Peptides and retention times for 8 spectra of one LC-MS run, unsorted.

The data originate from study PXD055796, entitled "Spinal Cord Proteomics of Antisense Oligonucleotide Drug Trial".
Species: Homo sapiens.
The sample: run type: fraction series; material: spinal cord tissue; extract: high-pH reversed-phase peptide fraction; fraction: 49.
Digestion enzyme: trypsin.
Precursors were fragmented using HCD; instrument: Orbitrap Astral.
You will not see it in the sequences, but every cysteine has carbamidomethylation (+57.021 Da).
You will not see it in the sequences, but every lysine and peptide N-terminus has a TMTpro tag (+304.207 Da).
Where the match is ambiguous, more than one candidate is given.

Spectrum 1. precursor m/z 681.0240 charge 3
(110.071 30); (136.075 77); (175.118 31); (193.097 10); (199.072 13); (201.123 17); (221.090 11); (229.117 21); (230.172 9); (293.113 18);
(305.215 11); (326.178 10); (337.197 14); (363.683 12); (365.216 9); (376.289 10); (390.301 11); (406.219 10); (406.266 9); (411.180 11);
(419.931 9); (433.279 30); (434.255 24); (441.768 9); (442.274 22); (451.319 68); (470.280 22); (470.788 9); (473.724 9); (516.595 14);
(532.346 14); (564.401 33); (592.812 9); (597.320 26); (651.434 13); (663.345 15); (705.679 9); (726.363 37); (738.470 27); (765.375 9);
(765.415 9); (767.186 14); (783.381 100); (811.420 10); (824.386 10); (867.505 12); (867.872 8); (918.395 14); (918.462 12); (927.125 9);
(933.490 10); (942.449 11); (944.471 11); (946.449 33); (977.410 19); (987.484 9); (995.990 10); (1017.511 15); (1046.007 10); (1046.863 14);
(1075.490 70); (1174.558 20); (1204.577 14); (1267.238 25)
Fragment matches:
m/z 136.075: Imm-Y
m/z 193.097: internal GY-CO
m/z 201.123: internal SL
m/z 221.090: internal GY
m/z 229.117: internal EV
m/z 293.113: internal YE
m/z 305.215: whole tag
m/z 406.266: a1
m/z 434.255: b1
m/z 451.319: y1
m/z 564.401: y2
m/z 597.320: b2
m/z 651.434: y3
m/z 726.363: b3
m/z 738.470: y4
m/z 765.375: b4-H2O
m/z 783.381: b4
m/z 867.505: y5
m/z 946.449: b5
m/z 1075.490: b6
m/z 1174.558: b7
Likeliest peptide: EYEGYEVESSLK, probability 99%
Eluted at 6.7 min

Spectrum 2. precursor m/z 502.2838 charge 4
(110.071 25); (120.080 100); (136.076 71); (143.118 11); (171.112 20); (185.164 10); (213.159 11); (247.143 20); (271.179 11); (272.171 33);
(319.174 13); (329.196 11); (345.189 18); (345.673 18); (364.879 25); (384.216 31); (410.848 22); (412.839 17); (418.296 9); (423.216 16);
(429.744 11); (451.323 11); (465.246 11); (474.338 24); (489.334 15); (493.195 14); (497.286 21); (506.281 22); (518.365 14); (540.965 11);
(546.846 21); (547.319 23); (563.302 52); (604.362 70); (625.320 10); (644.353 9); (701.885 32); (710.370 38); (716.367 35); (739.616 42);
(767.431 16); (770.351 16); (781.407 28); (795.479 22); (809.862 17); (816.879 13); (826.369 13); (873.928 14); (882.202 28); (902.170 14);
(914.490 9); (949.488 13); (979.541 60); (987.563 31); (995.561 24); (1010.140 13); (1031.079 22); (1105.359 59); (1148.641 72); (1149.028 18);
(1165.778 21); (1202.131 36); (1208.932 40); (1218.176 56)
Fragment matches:
m/z 110.071: Imm-H
m/z 120.080: Imm-F
m/z 136.076: Imm-Y
m/z 272.171: y2
m/z 364.879: y10^3
m/z 418.296: b1
m/z 489.334: b2
m/z 497.286: y9^2
m/z 506.281: y4
m/z 563.302: y5
m/z 604.362: b3
m/z 701.885: y12^2
m/z 710.370: y6
m/z 781.407: y7
m/z 914.490: b5
Likeliest peptide: LADYFVLVAFGPHPR, probability 99%
Eluted at 14.7 min

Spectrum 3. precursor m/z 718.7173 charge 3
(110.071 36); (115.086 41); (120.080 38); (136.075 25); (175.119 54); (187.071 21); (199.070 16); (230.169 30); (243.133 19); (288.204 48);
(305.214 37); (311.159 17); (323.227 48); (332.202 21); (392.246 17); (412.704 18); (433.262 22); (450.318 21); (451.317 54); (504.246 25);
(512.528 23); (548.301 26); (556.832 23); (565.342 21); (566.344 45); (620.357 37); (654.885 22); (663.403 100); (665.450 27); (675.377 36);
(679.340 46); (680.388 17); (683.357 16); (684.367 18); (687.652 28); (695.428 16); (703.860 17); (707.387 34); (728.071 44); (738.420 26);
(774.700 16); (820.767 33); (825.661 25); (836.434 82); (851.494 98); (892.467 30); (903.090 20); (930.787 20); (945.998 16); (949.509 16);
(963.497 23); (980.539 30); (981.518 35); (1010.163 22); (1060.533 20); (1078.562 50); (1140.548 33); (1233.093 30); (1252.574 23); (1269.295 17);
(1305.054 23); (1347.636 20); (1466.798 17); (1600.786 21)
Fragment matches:
m/z 305.214: whole tag
m/z 332.202: y3^2
m/z 392.246: b1
m/z 451.317: y1
m/z 566.344: y2
m/z 620.357: b3
m/z 663.403: y3
m/z 707.387: b4
m/z 836.434: b5
m/z 892.467: y5
m/z 949.509: b6
m/z 963.497: y6
m/z 1060.533: b7-H2O
m/z 1078.562: b7
Likeliest peptide: SLDSELEIANDPDK, probability 99%
Eluted at 8.3 min

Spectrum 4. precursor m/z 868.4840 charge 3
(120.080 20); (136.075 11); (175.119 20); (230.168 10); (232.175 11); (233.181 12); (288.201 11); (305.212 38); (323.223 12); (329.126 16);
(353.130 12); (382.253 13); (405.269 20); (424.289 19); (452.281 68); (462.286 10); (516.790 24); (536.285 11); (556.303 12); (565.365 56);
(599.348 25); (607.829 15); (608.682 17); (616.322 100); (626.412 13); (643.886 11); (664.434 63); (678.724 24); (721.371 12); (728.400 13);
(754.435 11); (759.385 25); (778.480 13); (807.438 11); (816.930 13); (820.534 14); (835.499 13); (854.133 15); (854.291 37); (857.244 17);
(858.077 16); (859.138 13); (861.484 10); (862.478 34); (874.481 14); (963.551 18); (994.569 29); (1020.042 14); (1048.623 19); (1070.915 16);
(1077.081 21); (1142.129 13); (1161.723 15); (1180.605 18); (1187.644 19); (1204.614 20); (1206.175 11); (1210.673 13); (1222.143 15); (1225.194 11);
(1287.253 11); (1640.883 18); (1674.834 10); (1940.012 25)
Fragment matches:
m/z 120.080: Imm-F
m/z 136.075: Imm-Y
m/z 175.119: y1
m/z 288.201: y2
m/z 305.212: whole tag
m/z 329.126: internal PAC
m/z 424.289: a1
m/z 452.281: b1
m/z 565.365: b2
m/z 616.322: y5
m/z 664.434: b3
m/z 778.480: b4
m/z 835.499: b5
m/z 862.478: prec-H2O^3
m/z 963.551: b6
m/z 994.569: b12^2
m/z 1020.042: y15^2
m/z 1048.623: y6
m/z 1180.605: b8
m/z 1206.175: b16-H2O^2
m/z 1640.883: y11
m/z 1940.012: y14
Likeliest peptide: FLVNGQCGYVLKPACLR, probability 99%
Eluted at 10.2 min

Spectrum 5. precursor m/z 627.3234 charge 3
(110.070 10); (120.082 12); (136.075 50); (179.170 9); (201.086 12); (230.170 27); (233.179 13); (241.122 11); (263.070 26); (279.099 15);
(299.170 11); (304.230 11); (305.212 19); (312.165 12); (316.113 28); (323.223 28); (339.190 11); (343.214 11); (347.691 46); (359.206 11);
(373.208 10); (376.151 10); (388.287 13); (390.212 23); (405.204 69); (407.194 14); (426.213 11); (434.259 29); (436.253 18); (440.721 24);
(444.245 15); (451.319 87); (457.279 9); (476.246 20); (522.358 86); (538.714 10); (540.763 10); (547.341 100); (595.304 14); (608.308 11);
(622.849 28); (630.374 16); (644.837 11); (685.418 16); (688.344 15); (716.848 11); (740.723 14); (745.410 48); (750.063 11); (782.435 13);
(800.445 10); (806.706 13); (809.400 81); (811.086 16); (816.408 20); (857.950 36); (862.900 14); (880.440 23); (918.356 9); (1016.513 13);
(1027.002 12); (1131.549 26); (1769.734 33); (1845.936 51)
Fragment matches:
m/z 136.075: Imm-Y
m/z 305.212: whole tag
m/z 316.113: internal AED
m/z 343.214: y3^2
m/z 376.151: internal IM[Oxidation]D
m/z 434.259: b1
m/z 451.319: y1
m/z 522.358: y2
m/z 547.341: b2
m/z 630.374: b3-CH4SO
m/z 685.418: y3
m/z 782.435: y4-H2O
m/z 800.445: y4
m/z 809.400: b4
m/z 880.440: b5
m/z 1131.549: b8-CH4SO
Likeliest peptide: EIM[Oxidation]DAAEDYAK, probability 99%
Eluted at 5.0 min

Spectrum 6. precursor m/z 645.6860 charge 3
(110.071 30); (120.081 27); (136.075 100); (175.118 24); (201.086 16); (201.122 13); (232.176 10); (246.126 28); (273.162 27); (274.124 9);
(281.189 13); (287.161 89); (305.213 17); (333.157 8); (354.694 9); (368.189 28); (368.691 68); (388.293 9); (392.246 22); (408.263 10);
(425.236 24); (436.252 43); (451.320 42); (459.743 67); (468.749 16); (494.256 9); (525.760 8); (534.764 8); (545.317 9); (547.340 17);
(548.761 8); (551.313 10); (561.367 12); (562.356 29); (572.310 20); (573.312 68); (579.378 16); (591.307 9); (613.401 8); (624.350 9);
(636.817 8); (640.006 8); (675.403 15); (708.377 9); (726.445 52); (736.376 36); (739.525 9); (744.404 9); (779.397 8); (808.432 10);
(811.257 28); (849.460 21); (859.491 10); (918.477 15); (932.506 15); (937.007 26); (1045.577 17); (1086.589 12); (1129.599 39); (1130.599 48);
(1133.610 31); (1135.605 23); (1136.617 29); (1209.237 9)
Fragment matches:
m/z 110.071: Imm-H
m/z 120.081: Imm-F
m/z 136.075: Imm-Y
m/z 201.122: internal IS
m/z 246.126: internal CI-CO
m/z 274.124: internal CI
m/z 287.161: b2^2
m/z 305.213: whole tag
m/z 368.691: b3^2
m/z 408.263: a1
m/z 425.236: b4^2
m/z 436.252: b1
m/z 451.320: y1
m/z 459.743: b5-H2O^2
m/z 468.749: b5^2
m/z 545.317: a2
m/z 548.761: b6^2
m/z 561.367: y2-H2O
m/z 562.356: y2-NH3
m/z 573.312: b2
m/z 579.378: y2
m/z 640.006: prec-NH3^3
m/z 708.377: a3
m/z 726.445: y3
m/z 736.376: b3
m/z 849.460: b4
m/z 918.477: b5-H2O
m/z 1086.589: y6
Likeliest peptide: MHYISCIFQK, probability 99%
Eluted at 8.9 min

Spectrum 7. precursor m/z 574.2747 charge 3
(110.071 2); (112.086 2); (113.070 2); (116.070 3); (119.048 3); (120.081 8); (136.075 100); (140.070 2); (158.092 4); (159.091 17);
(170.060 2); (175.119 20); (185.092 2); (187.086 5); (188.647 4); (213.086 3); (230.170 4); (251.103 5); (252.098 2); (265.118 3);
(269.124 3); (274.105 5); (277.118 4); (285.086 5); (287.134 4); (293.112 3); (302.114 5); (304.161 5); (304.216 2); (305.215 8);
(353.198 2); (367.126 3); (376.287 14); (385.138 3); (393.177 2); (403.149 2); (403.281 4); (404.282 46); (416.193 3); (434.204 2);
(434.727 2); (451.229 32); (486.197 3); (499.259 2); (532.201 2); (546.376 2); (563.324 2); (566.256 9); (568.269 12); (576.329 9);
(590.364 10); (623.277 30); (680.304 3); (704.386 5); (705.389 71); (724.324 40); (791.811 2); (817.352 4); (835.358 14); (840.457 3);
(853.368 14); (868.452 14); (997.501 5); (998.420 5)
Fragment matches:
m/z 112.086: Imm-R-NH3
m/z 120.081: Imm-F
m/z 136.075: Imm-Y
m/z 158.092: y1-NH3
m/z 159.091: Imm-W
m/z 175.119: y1
m/z 265.118: internal YE-CO
m/z 274.105: internal TGD
m/z 277.118: internal FE
m/z 287.134: y2-NH3
m/z 293.112: internal YE
m/z 302.114: internal WD
m/z 304.161: y2
m/z 305.215: whole tag
m/z 376.287: a1
m/z 404.282: b1
m/z 434.204: y3-NH3
m/z 451.229: y3
m/z 566.256: y4
m/z 568.269: prec-H2O^3
m/z 590.364: b2
m/z 623.277: y5
m/z 705.389: b3
m/z 724.324: y6
m/z 835.358: y7-H2O
m/z 840.457: a4
m/z 853.368: y7
m/z 868.452: b4
m/z 997.501: b5
m/z 998.420: y8-H2O
Likeliest peptide: VWDYETGDFER, probability 99%
Eluted at 8.0 min

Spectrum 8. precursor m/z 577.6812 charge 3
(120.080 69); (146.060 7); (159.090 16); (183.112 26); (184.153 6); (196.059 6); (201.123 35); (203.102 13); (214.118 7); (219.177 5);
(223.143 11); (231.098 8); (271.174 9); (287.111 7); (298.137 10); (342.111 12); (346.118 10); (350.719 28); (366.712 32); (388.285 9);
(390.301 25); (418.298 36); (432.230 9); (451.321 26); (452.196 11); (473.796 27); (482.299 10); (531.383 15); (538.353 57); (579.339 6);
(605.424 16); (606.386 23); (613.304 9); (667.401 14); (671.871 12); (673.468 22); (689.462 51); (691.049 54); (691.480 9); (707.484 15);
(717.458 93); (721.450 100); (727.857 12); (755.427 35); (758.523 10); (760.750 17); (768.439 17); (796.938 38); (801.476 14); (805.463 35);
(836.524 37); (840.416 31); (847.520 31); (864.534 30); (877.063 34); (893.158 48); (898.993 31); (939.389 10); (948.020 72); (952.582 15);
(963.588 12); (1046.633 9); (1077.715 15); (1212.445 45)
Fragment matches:
m/z 120.080: Imm-F
m/z 159.090: Imm-W
m/z 390.301: a1
m/z 418.298: b1
m/z 451.321: y1
m/z 531.383: b2
m/z 538.353: y2
m/z 667.401: y3
m/z 689.462: a3
m/z 717.458: b3
m/z 768.439: y4
m/z 864.534: b4
m/z 963.588: b5
m/z 1046.633: b6-H2O
Likeliest peptide: LLWFVTESK, probability 99%
Eluted at 14.4 min